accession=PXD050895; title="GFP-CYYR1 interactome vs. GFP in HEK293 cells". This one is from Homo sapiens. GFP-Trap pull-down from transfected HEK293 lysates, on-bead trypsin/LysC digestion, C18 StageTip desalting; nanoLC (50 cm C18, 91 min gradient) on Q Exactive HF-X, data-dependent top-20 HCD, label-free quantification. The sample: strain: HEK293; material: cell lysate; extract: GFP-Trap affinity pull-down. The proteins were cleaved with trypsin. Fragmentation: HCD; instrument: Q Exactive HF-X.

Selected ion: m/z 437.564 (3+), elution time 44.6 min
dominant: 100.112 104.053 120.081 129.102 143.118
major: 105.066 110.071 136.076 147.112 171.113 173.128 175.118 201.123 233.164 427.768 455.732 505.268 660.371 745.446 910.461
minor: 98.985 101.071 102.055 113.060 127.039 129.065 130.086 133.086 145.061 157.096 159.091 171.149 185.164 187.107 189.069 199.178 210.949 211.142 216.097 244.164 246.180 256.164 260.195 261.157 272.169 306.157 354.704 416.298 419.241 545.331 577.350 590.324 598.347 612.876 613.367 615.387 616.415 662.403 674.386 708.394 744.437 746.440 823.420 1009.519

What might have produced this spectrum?
MGIVSDYEKIR (99%)

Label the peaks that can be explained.
175.118 = y1; 416.298 = y3; 545.331 = y4; 708.394 = y5; 354.704 = y5++; 823.420 = y6; 910.461 = y7; 455.732 = y7++; 1009.519 = y8; 505.268 = y8++; 590.324 = y10++; 189.069 = b2; 102.055 = imm. E; 104.053 = imm. M; 136.076 = imm. Y